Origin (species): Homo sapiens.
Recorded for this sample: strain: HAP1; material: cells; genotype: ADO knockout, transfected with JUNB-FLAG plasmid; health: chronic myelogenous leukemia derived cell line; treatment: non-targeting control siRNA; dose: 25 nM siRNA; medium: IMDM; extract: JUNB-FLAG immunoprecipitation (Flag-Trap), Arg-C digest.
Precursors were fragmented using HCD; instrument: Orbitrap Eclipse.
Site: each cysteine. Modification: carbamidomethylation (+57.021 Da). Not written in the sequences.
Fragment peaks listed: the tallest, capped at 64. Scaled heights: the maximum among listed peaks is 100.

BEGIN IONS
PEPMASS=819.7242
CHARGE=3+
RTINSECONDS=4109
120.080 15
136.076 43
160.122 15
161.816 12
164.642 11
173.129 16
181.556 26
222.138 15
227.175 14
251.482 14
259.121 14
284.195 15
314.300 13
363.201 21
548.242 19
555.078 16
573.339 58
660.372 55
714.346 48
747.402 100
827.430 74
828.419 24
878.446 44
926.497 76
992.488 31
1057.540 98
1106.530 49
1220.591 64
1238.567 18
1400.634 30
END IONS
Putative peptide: RDLAEEIVMYMNNMSSPLTSR
Estimated probability: 0.99
Modified residues: none; Theoretical neutral mass: 2456.1498 Da; Precursor error: +0.4 ppm; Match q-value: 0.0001; From protein: C-myc promoter-binding protein (DENND4A, Q7Z401); Location: 1202-1222; Residues whose order the peaks leave open: R1-E6, P17-L18, T19-R21
Fragment ions:
ion	m/z
y3	363.201
y5	573.339
y6	660.372
y7	747.402
y8	878.446
y9	992.488
y10	1106.530
y12	1400.634
b6	714.346
b7	827.430
b8	926.497
b9	1057.540
b10	1220.591
imm. Y	136.076